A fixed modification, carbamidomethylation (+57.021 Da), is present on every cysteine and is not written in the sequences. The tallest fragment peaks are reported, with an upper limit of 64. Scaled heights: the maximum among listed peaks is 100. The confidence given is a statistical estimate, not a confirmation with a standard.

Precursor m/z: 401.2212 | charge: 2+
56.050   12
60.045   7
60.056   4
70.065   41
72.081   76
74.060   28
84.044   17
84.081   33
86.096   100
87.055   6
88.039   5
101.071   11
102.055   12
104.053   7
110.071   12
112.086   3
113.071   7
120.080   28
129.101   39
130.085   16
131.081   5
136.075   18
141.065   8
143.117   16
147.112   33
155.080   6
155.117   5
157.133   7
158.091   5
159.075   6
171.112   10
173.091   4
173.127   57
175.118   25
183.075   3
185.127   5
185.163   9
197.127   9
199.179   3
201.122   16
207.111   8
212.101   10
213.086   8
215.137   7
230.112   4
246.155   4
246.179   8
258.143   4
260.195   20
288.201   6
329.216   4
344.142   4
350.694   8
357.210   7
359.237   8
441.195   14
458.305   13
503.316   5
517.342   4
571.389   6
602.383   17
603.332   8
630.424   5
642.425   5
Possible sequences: {"TPDIDIK": "uncertain, 50%", "TPDLDIK": "uncertain, 50%"}
Neutral mass: 800.428 Da
Interpreted peaks, taking the likeliest candidate:
56.050   12 [n/a]
60.045   7 [n/a]
60.056   4 [n/a]
70.065   41 [imm(P)]
72.081   76 [n/a]
74.060   28 [a1]
84.044   17 [n/a]
84.081   33 [imm(K-NH3)]
86.096   100 [imm(L/I)]
87.055   6 [n/a]
88.039   5 [imm(D)]
101.071   11 [n/a]
102.055   12 [n/a]
104.053   7 [n/a]
110.071   12 [n/a]
112.086   3 [n/a]
113.071   7 [n/a]
120.080   28 [n/a]
129.101   39 [y1-H2O]
130.085   16 [y1-NH3]
131.081   5 [n/a]
136.075   18 [n/a]
141.065   8 [n/a]
143.117   16 [n/a]
147.112   33 [y1]
155.080   6 [n/a]
155.117   5 [n/a]
157.133   7 [n/a]
158.091   5 [n/a]
159.075   6 [n/a]
171.112   10 [a2]
173.091   4 [n/a]
173.127   57 [n/a]
175.118   25 [n/a]
183.075   3 [n/a]
185.127   5 [n/a]
185.163   9 [n/a]
197.127   9 [n/a]
199.179   3 [n/a]
201.122   16 [n/a]
207.111   8 [n/a]
212.101   10 [n/a]
213.086   8 [n/a]
215.137   7 [n/a]
230.112   4 [n/a]
246.155   4 [n/a]
246.179   8 [n/a]
258.143   4 [n/a]
260.195   20 [y2]
288.201   6 [n/a]
329.216   4 [n/a]
344.142   4 [internal DID]
350.694   8 [y6++]
357.210   7 [y3-H2O]
359.237   8 [n/a]
441.195   14 [internal PDID]
458.305   13 [n/a]
503.316   5 [n/a]
517.342   4 [n/a]
571.389   6 [n/a]
602.383   17 [n/a]
603.332   8 [y5]
630.424   5 [n/a]
642.425   5 [n/a]

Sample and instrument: Biological source: Sparus aurata. The peptides result from digestion with trypsin. Mass spectrometer used: Q Exactive.